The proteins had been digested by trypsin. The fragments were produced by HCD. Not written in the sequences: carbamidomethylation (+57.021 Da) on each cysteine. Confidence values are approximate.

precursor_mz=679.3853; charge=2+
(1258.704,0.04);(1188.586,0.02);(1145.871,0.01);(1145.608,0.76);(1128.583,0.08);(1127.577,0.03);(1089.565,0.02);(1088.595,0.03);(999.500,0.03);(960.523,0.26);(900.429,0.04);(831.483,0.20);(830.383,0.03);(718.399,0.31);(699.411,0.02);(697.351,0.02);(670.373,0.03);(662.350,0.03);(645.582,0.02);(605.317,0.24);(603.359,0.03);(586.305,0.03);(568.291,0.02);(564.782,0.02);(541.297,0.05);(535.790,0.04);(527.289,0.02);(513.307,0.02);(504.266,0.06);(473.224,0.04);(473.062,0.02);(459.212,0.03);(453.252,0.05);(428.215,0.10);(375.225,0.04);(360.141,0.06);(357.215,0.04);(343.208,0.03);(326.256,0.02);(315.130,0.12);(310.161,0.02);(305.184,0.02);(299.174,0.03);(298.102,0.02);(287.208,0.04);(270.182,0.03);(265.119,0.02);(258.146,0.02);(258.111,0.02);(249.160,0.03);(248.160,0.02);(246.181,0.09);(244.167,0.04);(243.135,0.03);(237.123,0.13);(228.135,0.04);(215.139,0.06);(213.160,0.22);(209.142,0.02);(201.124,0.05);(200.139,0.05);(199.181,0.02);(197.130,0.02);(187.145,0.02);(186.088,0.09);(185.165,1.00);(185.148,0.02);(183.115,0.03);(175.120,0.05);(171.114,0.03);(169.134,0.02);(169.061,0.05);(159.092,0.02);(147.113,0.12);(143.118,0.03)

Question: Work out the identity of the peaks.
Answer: y1 at 147.113, y2 at 246.181, y3 at 375.225, y4 at 504.266, y5 at 605.317, y6 at 718.399, y7 at 831.483, y8 at 960.523, y9 at 1088.595, y10 at 1145.608, y11 at 1258.704, b2 at 213.160, b3 at 270.182, b5 at 527.289, y3-H2O at 357.215, y9-H2O²⁺ at 535.790, y10-NH3 at 1128.583, a2 at 185.165, parent-H2O²⁺ at 670.373, IG-CO internal at 143.118, IG internal at 171.114, GQ internal at 186.088, IT-CO internal at 187.145, IT-H2O internal at 197.130, IT internal at 215.139, EI internal at 243.135, QE internal at 258.111, IGQ internal at 299.174, GQE internal at 315.130, TEE internal at 360.141, IGQE internal at 428.215, TEEV internal at 459.212, ITEE internal at 473.224

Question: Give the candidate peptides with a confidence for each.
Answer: VIGQEIITEEVK
ID confidence: 0.99

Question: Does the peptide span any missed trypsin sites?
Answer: There are none.

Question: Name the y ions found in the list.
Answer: y1, y2, y3, y4, y5, y6, y7, y8, y9, y10 and y11.